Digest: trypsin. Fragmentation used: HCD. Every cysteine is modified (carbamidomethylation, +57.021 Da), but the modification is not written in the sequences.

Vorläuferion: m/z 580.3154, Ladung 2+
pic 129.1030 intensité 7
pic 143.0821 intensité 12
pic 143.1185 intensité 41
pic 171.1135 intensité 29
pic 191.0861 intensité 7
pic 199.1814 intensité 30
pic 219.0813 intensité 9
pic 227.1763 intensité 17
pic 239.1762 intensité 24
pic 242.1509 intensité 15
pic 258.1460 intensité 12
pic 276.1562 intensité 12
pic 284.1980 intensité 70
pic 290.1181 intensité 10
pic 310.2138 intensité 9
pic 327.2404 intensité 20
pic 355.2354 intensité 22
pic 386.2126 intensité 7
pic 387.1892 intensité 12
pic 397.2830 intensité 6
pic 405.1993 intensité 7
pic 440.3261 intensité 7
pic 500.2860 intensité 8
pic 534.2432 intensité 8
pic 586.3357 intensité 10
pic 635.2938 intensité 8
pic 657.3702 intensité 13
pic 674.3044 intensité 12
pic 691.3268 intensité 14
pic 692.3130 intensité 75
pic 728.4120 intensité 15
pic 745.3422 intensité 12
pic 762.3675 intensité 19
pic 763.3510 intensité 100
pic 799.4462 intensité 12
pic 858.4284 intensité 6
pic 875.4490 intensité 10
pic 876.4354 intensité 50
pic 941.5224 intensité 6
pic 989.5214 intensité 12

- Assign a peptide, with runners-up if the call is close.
  GIILAGTEEQ(+0.98)K
Confidence in the match: 0.99

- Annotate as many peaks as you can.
  129.1030  y1-H2O
143.1185  a2
171.1135  b2
199.1814  int(II-CO)
227.1763  int(II)
242.1509  int(LAG)
258.1460  y2-H2O
276.1562  y2
284.1980  b3
355.2354  int(ILAG)
387.1892  y3-H2O
397.2830  b4
405.1993  y3
534.2432  y4
635.2938  y5
674.3044  y6-H2O
692.3130  y6
745.3422  y7-H2O
763.3510  y7
858.4284  y8-H2O
876.4354  y8
989.5214  y9

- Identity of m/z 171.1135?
  m/z 171.1135 corresponds to b2, i.e. the first 2 residues (GI), charge 1+.